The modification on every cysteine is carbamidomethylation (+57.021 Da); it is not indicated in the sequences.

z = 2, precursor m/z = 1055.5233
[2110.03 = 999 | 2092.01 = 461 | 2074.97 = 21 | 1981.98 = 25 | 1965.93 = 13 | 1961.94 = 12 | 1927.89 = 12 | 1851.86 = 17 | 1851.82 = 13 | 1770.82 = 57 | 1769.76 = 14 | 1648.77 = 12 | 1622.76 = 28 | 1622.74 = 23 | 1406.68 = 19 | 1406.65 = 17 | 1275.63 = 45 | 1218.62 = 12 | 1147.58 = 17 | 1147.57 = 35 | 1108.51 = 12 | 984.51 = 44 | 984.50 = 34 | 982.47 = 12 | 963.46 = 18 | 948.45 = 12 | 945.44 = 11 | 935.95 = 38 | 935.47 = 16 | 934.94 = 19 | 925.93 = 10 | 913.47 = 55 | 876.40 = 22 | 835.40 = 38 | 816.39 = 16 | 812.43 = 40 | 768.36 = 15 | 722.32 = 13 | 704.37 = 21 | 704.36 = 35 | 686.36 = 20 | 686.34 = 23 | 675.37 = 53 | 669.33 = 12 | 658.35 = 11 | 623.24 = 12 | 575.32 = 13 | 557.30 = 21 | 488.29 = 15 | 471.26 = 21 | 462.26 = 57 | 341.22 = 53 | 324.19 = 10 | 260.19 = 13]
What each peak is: precursor at 2110.03; y4 at 462.26; y8 at 913.47; y6 at 675.37; b3 at 341.22; y12 at 1275.63; y9 at 984.51; y7 at 812.43; b7 at 835.40; y10 at 1147.57; b6 at 704.36; y15 at 1622.76; y18 at 1981.98; y16-H2O^2 at 876.40; b4-NH3 at 471.26; b5-H2O at 557.30; b6-H2O at 686.36; y17^2 at 934.94; y13 at 1406.68; b9 at 963.46; y17-NH3 at 1851.86; b15-NH3^2 at 816.39; a9 at 935.47; b4 at 488.29; y14^2 at 768.36; b5 at 575.32; y2 at 260.19; y11 at 1218.62; b10-H2O at 1108.51; b15 at 1648.77; b18^2 at 982.47; b9-H2O at 945.44; y6-NH3 at 658.35; b3-NH3 at 324.19; b17^2 at 925.93
Peptide: QLVFSEMGAYATHNVSN[+0.9840]IK
ID confidence: 0.95
PTMs: deamidation on N17; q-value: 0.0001; Source protein: Uncharacterized protein (D1632_15940, A0A3M7LA08); Position in protein: 50-68; Residues whose order the peaks leave open: N14-V15, S16-N17

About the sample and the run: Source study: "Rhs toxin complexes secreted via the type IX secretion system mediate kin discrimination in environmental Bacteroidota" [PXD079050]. The biological source of the sample is Chryseobacterium nematophagum. The sample: material: culture supernatant (secreted proteins); genotype: wild type; time: overnight culture; extract: TCA precipitation. The peptides result from digestion with trypsin. Acquired on timsTOF HT.